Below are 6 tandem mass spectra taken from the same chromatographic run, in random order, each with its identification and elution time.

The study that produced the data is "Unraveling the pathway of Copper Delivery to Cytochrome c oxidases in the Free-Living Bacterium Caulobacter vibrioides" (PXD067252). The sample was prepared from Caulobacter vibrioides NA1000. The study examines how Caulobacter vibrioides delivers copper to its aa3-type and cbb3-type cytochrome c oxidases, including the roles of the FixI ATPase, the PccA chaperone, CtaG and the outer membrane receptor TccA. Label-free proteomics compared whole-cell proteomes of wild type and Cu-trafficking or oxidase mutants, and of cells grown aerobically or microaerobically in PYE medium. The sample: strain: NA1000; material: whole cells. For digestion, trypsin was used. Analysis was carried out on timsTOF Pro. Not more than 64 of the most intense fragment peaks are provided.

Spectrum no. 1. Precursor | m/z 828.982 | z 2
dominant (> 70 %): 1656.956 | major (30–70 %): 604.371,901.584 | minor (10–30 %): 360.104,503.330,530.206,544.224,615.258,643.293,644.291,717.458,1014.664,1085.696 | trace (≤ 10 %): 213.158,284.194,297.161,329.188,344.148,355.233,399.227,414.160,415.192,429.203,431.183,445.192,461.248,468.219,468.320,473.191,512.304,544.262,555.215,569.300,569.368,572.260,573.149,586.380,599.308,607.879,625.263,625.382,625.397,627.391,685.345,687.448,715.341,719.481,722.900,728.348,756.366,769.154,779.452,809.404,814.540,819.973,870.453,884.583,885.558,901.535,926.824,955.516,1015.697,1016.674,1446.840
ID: VIDDEALALLTSLKR
Match confidence: 0.99
Peaks accounted for:
213.16 → b2
360.10 → int. DDE
503.33 → y4
544.26 → a5
572.26 → b5
604.37 → y5
607.88 → y11++
643.29 → b6
717.46 → y6
722.90 → y13++
756.37 → b7
779.45 → y14++
809.40 → b8-H2O
819.97 → precursor-H2O++
901.58 → y8
1014.66 → y9
1085.70 → y10
1656.96 → precursor
Elution time: 43.8 minutes

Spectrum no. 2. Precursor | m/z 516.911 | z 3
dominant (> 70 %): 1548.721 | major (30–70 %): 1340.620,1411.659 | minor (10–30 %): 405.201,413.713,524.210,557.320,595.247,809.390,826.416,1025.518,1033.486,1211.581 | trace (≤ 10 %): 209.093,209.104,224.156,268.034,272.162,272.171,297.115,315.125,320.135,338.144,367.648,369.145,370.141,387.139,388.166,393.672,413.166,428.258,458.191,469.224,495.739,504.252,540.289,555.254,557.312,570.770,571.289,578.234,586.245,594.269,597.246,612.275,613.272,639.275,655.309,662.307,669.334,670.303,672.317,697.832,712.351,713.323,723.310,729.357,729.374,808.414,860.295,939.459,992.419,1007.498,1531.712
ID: HAEADAQPGDERPR
Match confidence: 0.99
Peaks accounted for:
209.10 → b2
272.17 → y2
320.14 → b3-H2O
338.14 → b3
405.20 → y7-NH3++
413.71 → y7++
469.22 → y8-NH3++
504.25 → y9-H2O++
524.21 → b5
540.29 → y4-NH3
555.25 → int. PGDER
557.31 → y4
570.77 → y10++
595.25 → b6
639.28 → b12++
655.31 → y5-NH3
662.31 → y12-NH3++
697.83 → y13-NH3++
712.35 → y6-NH3
723.31 → b7
729.36 → y6
808.41 → y7-H2O
809.39 → y7-NH3
826.42 → y7
992.42 → b10
1007.50 → y9-H2O
1025.52 → y9
1211.58 → y11
1340.62 → y12
1411.66 → y13
1548.72 → precursor
Elution time: 12.2 minutes

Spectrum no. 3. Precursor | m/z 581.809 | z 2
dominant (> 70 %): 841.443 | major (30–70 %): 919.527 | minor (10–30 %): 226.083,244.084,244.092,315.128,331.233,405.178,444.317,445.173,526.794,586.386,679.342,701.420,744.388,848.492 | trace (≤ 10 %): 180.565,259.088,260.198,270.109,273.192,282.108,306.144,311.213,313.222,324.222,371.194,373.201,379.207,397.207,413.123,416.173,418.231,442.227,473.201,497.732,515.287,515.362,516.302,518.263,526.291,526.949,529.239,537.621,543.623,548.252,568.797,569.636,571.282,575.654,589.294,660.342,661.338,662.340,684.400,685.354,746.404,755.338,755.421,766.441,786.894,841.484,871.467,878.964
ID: DQAFDAAIALK
Match confidence: 0.99
Peaks accounted for:
226.08 → b2-H2O
244.09 → b2
260.20 → y2
313.22 → y3-H2O
315.13 → b3
331.23 → y3
371.19 → int. DAAI
405.18 → int. AFDA
444.32 → y4
445.17 → b4-NH3
515.29 → y10-H2O++
515.36 → y5
586.39 → y6
684.40 → y7-NH3
701.42 → y7
848.49 → y8
919.53 → y9
Elution time: 36.8 minutes

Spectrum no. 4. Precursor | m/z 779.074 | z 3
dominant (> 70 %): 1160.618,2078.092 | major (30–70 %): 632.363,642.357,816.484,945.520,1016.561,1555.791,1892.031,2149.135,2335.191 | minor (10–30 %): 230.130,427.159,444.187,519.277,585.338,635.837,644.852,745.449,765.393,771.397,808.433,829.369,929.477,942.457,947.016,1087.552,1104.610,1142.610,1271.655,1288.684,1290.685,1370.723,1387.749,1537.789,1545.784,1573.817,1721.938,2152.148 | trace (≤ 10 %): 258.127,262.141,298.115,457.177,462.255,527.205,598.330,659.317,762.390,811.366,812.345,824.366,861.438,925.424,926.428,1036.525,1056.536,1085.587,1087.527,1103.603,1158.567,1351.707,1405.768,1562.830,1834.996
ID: WAGEGLTVLHIAGTSAEGPEALR
Match confidence: 0.99
Peaks accounted for:
230.13 → a2
258.13 → b2
444.19 → b4
585.34 → y5
642.36 → y6
771.40 → y7
929.48 → y9
1087.53 → y11
1158.57 → y12
1271.66 → y13
1721.94 → y17
1835.00 → y18
1892.03 → y19
2078.09 → y21
2149.14 → y22
2335.19 → precursor
Elution time: 40.3 minutes

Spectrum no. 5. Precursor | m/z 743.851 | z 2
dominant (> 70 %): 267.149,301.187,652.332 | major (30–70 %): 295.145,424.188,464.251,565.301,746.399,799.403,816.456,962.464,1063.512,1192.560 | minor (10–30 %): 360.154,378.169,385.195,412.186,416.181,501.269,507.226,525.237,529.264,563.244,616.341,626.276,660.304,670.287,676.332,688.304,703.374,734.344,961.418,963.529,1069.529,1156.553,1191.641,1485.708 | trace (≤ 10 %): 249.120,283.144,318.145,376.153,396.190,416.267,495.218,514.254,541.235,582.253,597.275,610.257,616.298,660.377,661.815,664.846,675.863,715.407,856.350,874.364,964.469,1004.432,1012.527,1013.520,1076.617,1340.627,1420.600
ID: FFETYFSTYPGK
Match confidence: 0.99
Peaks accounted for:
267.15 → a2
295.15 → b2
301.19 → y3
318.15 → int. YPG
360.15 → int. FET-H2O
378.17 → int. FET
396.19 → a3
412.19 → int. TYF
424.19 → b3
464.25 → y4
507.23 → b4-H2O
525.24 → b4
541.24 → int. FETY
565.30 → y5
652.33 → y6
660.30 → a5
670.29 → b5-H2O
688.30 → b5
799.40 → y7
962.46 → y8
1063.51 → y9
1192.56 → y10
Elution time: 39.3 minutes

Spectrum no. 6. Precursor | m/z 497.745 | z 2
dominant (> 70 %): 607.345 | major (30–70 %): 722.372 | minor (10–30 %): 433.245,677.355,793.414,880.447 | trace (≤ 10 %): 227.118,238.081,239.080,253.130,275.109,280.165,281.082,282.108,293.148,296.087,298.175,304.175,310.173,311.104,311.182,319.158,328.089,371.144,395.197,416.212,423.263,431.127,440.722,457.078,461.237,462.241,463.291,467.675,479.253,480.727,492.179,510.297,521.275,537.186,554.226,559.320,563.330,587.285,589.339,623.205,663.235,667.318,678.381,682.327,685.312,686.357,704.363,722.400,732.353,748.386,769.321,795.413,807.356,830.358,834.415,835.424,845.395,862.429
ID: GGSADPSLYK
Match confidence: 0.99
Peaks accounted for:
280.17 → int. PSL-H2O
293.15 → y2-NH3
298.18 → int. PSL
304.18 → y5++
310.17 → y2
423.26 → y3
440.72 → y8++
461.24 → int. PSLY
510.30 → y4
554.23 → b7-H2O
589.34 → y5-H2O
607.35 → y5
685.31 → b8
704.36 → y6-H2O
722.37 → y6
793.41 → y7
830.36 → b9-H2O
862.43 → y8-H2O
880.45 → y8
Elution time: 19.9 minutes